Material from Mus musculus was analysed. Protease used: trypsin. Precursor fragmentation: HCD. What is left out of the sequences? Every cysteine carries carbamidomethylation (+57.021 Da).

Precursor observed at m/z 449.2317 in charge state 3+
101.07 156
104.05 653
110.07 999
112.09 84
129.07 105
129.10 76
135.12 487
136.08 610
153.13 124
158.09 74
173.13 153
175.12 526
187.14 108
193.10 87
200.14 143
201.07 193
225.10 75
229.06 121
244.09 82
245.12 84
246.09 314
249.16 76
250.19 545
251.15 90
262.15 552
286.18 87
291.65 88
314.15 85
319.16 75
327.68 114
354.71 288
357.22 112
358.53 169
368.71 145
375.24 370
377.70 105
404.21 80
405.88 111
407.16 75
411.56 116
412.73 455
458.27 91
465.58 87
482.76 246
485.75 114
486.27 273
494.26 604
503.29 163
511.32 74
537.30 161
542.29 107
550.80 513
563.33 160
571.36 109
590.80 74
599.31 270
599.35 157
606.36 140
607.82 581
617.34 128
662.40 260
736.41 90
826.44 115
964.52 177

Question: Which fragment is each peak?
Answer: 110.07: imm(H), 104.05: imm(M), 136.08: imm(Y), 494.26: y8++, 607.82: y10++, 175.12: y1, 550.80: y9++, 412.73: y7++, 246.09: b2, 599.31: y10-NH3++, 229.06: b2-NH3, 327.68: y5++, 485.75: y8-NH3++, 542.29: y9-NH3++, 251.15: internal LH, 112.09: imm(R-NH3), 404.21: y7-NH3++, 319.16: y5-NH3++, 158.09: y1-NH3

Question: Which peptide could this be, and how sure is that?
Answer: MNLYGLHEGRR (confidence 99%)